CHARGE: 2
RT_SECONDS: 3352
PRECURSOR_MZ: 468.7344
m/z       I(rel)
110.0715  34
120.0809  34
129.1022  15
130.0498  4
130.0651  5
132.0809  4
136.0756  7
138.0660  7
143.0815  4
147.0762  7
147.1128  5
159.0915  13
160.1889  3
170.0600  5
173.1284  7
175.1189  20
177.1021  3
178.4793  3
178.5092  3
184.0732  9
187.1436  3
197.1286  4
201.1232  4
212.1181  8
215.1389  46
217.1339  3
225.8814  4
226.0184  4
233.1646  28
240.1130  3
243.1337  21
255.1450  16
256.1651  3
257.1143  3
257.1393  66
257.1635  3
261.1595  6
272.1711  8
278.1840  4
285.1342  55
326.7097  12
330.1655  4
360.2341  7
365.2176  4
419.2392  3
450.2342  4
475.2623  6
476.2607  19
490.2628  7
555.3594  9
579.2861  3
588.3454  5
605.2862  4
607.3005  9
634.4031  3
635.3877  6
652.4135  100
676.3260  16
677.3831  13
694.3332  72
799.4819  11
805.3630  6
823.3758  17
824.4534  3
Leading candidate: LESMGFPR
Reliability: confident, 99%
PTMs: none | Calculated mass: 935.4535 Da | Error: +0.8 ppm | Explained intensity: 35% | Bonds covered: 7 of 7 | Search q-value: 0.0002 | Organism: Phaffia rhodozyma | Precursor neutral mass: 935.454 Da | Order taken from the database: none
Peak annotations: 175.1189 y1 | 272.1711 y2 | 419.2392 y3 | 476.2607 y4 | 607.3005 y5 | 694.3332 y6 | 823.3758 y7 | 243.1337 b2 | 330.1655 b3 | 255.1450 y2-NH3 | 676.3260 y6-H2O | 805.3630 y7-H2O | 215.1389 a2 | 120.0809 immonium F

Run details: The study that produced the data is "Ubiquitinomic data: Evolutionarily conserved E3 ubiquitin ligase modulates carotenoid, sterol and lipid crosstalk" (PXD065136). Organism(s): Phaffia rhodozyma. Experimental condition: strain: CBS 6938; genotype: wild type; material: cells; time: 12 h culture; extract: K-ε-GG ubiquitin remnant peptide enrichment. The protease here was trypsin. MS instrument: Q Exactive HF-X | fragmentation: HCD.